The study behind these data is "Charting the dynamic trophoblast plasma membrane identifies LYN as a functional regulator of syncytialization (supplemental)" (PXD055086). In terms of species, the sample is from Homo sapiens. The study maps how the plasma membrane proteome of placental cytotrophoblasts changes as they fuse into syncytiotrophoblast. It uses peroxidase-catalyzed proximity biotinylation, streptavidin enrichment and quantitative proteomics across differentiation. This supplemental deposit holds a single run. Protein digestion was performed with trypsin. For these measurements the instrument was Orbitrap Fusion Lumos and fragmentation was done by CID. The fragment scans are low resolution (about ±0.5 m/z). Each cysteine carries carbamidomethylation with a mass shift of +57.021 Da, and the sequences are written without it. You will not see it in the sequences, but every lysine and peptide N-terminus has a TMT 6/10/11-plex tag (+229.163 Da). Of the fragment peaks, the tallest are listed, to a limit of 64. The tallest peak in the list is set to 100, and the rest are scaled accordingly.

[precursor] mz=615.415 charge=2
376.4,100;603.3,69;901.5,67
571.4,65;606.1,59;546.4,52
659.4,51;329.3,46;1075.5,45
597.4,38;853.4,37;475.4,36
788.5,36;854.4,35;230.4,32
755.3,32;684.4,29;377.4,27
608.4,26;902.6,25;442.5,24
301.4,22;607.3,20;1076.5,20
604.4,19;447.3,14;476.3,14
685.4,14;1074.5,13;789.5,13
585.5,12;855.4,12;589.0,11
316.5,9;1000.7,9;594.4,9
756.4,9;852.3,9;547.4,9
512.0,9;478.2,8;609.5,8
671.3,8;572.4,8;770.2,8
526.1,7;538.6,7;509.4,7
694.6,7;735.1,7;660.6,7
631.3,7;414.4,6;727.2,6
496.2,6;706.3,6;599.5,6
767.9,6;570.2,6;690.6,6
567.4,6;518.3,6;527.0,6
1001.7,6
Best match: VIELAVK - high
Modifications: only the fixed ones | Chemical formula: C52[13C]8H106N10[15N]2O14 | Monoisotopic mass: 1228.8161 Da | Measured neutral mass: 1228.815 Da | Stretches of unproven order: none
Peaks accounted for:
| m/z | ion |
|---|---|
| 376.4 | y1 |
| 475.4 | y2 |
| 546.4 | y3 |
| 659.4 | y4 |
| 788.5 | y5 |
| 901.5 | y6 |
| 329.3 | b1 |
| 571.4 | b3 |
| 684.4 | b4 |
| 755.3 | b5 |
| 301.4 | a1 |
| 414.4 | a2 |
| 442.5 | b2 or y6-H2O²⁺ |
| 606.1 | precursor-H2O²⁺ |
| 377.4 | y1 M+1 |
| 476.3 | y2 M+1 |
| 547.4 | y3 M+1 |
| 572.4 | b3 M+1 |
| 685.4 | b4 M+1 |
| 756.4 | b5 M+1 |
| 789.5 | y5 M+1 |
| 902.6 | y6 M+1 |